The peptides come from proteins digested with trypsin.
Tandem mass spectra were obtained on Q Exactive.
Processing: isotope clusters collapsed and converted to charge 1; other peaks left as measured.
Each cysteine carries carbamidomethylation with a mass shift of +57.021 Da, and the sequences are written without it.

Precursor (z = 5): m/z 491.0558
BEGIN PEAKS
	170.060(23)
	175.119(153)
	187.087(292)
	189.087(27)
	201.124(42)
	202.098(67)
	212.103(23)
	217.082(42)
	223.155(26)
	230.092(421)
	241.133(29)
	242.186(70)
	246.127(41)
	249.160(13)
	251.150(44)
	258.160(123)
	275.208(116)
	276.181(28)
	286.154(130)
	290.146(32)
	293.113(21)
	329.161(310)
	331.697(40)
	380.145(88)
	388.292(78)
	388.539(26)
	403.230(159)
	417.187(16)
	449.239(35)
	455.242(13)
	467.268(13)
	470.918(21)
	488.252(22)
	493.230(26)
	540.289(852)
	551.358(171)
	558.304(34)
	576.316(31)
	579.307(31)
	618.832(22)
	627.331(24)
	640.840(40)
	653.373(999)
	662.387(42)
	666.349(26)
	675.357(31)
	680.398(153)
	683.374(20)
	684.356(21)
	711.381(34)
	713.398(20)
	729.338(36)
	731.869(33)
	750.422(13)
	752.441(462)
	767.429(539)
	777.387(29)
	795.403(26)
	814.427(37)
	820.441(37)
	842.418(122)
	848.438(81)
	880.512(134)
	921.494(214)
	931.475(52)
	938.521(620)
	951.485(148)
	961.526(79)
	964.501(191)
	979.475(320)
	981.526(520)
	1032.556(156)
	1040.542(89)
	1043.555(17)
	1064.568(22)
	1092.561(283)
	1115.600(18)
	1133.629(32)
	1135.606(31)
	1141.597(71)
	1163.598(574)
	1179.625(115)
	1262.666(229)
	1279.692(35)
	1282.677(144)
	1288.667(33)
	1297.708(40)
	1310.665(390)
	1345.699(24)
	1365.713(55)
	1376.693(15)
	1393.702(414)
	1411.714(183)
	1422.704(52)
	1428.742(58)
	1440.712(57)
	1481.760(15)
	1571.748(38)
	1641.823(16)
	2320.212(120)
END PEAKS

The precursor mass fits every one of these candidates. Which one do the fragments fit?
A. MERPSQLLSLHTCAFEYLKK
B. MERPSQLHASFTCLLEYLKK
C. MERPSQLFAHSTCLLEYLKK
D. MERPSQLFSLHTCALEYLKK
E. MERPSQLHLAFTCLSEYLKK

E
For the b and y ions, the match counts are 11 for A, 10 for B, 9 for C, 10 for D and 21 for E.

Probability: 99%
Peaks accounted for:
275.208	y2
276.181	y4^2
331.697	y5-H2O^2
380.145	SEY internal
388.292	y3
388.539	b10^3
417.187	b3
493.230	LSEY internal
551.358	y4
662.387	y5-H2O
680.398	y5
729.338	b6
767.429	y6
814.427	a7
842.418	b7
880.512	y7
951.485	a8
979.475	b8
1040.542	y8
1064.568	a9
1092.561	b9
1135.606	a10
1141.597	y9
1163.598	b10
1282.677	a11
1288.667	y10
1310.665	b11
1393.702	b12-H2O
1411.714	b12
1571.748	b13
2320.212	y19